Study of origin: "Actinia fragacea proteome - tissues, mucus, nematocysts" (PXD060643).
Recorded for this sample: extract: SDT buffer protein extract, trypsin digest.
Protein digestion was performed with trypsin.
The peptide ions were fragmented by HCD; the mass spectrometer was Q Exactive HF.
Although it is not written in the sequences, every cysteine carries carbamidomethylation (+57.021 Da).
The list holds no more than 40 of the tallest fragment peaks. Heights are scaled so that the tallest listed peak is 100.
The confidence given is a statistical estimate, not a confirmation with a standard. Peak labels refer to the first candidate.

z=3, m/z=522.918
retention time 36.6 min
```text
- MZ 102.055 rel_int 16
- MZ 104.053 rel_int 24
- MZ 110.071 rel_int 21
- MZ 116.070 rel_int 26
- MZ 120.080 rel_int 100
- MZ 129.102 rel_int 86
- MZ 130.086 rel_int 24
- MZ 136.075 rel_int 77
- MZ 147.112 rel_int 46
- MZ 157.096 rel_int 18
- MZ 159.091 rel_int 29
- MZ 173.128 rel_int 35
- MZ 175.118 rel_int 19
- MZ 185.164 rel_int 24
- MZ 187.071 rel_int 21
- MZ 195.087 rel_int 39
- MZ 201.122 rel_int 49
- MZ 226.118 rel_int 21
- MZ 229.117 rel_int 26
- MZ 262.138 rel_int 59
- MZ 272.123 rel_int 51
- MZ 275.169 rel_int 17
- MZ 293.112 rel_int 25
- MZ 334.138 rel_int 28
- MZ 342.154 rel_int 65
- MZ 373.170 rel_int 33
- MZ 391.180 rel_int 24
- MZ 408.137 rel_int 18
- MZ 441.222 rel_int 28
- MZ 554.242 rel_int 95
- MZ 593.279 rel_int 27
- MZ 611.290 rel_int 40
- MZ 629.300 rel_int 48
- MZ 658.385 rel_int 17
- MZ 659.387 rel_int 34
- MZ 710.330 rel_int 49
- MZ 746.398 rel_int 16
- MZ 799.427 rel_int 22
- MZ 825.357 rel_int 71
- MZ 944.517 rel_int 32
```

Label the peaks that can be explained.
imm. E at 102.055 | imm. H at 110.071 | imm. F at 120.080 | y1-H2O at 129.102 | y1-NH3 at 130.086 | imm. Y at 136.075 | y1 at 147.112 | int. GV at 157.096 | int. VT-CO at 173.128 | b2 at 195.087 | int. VT at 201.122 | int. ID at 229.117 | y2 at 262.138 | int. DGV at 272.123 | int. YE at 293.112 | b3 at 342.154 | y3-H2O at 373.170 | y3 at 391.180 | int. YED at 408.137 | b4 at 441.222 | y4 at 554.242 | b6-H2O at 611.290 | b6 at 629.300 | y6 at 710.330 | y7 at 825.357

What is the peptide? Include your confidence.
GHFVTSIDGVYEDK
Certainty: very high
Close rivals: nothing close

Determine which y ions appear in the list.
y1, y2, y3, y4, y6 and y7.